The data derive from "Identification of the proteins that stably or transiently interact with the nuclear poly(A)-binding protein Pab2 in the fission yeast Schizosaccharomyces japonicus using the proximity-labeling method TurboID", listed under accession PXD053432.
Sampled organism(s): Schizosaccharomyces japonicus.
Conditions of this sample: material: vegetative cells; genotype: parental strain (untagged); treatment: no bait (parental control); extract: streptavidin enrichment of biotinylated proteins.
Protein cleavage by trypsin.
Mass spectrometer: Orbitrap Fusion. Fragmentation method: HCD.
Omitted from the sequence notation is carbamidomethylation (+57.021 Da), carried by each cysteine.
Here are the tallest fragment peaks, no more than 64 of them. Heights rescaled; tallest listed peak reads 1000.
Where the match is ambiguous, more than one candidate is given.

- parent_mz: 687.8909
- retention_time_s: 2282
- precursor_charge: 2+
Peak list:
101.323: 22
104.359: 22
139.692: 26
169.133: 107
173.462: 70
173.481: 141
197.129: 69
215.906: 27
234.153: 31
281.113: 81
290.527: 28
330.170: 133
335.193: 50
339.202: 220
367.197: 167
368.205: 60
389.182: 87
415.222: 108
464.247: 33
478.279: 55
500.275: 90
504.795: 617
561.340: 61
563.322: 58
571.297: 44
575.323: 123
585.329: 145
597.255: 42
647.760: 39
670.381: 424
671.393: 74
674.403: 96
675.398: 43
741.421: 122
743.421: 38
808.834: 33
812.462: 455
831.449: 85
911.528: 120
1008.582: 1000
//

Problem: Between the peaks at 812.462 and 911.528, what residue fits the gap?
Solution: The residue mass of valine (V) is 99.068, which matches the gap of 99.066.

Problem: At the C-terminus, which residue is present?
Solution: Lysine, i.e. K.

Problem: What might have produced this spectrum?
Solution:
1) [-17.0265]-QAALPVAAHVVSTK (confident)

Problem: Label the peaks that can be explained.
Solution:
y10+ 1008.582
y10++ 504.795
y8+ 812.462
y6+ 670.381
a4+ 339.202
b4+ 367.197
y7+ 741.421
y9+ 911.528
internal-PV-CO 169.133
internal-PV 197.129
y11++ 561.340
b6+ 563.322
y3+ 335.193
b5+ 464.247

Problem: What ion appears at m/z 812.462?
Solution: m/z 812.462 is y8+: the last 8 residues (AAHVVSTK), charge 1+.

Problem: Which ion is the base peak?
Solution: At m/z 1008.582: y10+, corresponding to the last 10 residues (PVAAHVVSTK), charge 1+.

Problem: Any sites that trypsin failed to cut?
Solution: Zero missed sites.

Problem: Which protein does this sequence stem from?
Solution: 60S ribosomal protein L21 (rpl21b, B6JXL3), residues 131 to 144.